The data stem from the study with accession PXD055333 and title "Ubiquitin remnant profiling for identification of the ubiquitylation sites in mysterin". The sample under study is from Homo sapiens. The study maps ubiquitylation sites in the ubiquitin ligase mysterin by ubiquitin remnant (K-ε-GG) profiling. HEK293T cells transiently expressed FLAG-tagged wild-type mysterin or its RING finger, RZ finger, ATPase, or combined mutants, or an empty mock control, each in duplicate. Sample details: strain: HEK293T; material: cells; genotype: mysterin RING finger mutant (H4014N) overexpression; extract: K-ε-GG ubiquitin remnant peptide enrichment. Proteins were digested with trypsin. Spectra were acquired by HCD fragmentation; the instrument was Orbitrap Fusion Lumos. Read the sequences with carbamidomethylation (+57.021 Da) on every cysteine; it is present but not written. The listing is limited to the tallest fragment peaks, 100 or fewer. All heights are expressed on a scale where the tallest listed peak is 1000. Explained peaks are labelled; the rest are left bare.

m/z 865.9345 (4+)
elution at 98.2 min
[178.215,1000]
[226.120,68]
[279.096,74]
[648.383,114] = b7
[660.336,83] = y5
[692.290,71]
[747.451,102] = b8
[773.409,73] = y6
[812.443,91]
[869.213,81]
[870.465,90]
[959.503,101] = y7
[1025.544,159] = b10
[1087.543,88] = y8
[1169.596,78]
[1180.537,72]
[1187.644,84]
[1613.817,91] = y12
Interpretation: GAHGIIVVYDVTDQESYANVK[GG]QWLQEIDR
Confidence in the match: fairly high
Modified residues: a diglycine remnant of ubiquitin on K21
Molecular formula: C153H234N42O50
Bonds covered: 8 of 28
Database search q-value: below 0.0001
Protein: Ras-related protein Rab-1B (RAB1B, Q9H0U4)
Location: 80-108
Protein's organism: Homo sapiens
Measured neutral mass: 3459.709 Da